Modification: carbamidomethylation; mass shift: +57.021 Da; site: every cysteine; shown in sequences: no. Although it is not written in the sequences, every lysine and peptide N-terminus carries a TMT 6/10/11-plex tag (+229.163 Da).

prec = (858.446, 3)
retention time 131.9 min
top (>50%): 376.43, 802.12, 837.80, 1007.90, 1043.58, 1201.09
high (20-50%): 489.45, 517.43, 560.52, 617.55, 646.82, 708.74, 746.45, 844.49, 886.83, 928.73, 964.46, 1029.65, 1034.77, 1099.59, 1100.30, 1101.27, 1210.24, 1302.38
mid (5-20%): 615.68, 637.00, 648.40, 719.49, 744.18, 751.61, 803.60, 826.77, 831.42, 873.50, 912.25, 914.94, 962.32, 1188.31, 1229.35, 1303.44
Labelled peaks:
- 376.43: y1+
- 489.45: y2+
- 560.52: y3+
- 617.55: y4+
- 873.50: y7+
- 912.25: y16++
- 751.61: b4+
- 615.68: b9++
- 708.74: b10++
- 744.18: b11++
- 886.83: b14++
- 914.94: b15++
- 1007.90: b17++
ID: M(ox)VDCGPPVQWADVAGQGALK (prob. 90%)
Modifications: oxidation on M1
Molecular formula: C107[13C]8H183N27[15N]2O33S2
Explained intensity: 34%
Bond coverage: 11 of 19
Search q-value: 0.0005
From protein: Fidgetin-like protein 2 (FIGNL2, A6NMB9)
Location: 382-401
Neutral mass: 2572.316 Da

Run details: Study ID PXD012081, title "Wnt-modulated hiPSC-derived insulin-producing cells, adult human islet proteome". The sample was prepared from Homo sapiens. The proteins underwent trypsin digestion. Run on Orbitrap Fusion, fragmented with CID. Fragment m/z values are accurate only to about 0.5.